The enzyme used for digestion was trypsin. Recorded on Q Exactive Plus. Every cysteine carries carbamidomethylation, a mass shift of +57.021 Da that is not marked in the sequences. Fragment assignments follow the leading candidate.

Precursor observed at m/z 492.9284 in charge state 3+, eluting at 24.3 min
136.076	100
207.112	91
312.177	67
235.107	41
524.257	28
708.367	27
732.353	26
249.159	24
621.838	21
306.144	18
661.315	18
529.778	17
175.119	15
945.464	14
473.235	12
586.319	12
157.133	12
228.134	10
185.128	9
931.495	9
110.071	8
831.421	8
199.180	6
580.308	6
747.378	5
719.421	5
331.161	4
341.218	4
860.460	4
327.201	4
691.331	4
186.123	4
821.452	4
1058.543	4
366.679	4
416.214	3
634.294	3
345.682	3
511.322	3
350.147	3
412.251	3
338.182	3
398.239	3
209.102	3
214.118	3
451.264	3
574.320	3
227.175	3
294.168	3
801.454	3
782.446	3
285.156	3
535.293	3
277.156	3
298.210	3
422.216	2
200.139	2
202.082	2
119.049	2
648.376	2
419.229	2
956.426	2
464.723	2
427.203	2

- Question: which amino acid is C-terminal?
  The residue is arginine (R).

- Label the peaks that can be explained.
  110.071 -> imm(H), 136.076 -> imm(Y), 157.133 -> int. AL-28, 175.119 -> y1, 185.128 -> int. AL, 186.123 -> int. NV-28, 199.180 -> int. LI-28, 200.139 -> int. IN-28, 207.112 -> a2, 209.102 -> int. AH, 214.118 -> int. NV, 227.175 -> int. LI, 228.134 -> int. IN, 235.107 -> b2, 285.156 -> int. NVA, 294.168 -> y2-18, 298.210 -> int. ALI, 306.144 -> b3, 312.177 -> y2, 327.201 -> int. INV, 331.161 -> y5(2+), 341.218 -> int. LIN, 350.147 -> int. HPD, 366.679 -> y6(2+), 398.239 -> int. INVA, 412.251 -> int. ALIN, 416.214 -> y7(2+), 419.229 -> b4, 422.216 -> int. NVAH, 427.203 -> y3, 464.723 -> y8-17(2+), 473.235 -> y8(2+), 524.257 -> y4, 529.778 -> y9(2+), 586.319 -> y10(2+), 621.838 -> y11(2+), 661.315 -> y5, 732.353 -> y6, 831.421 -> y7, 945.464 -> y8, 1058.543 -> y9

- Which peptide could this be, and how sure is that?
  AYALINVAHPDHR [0.99]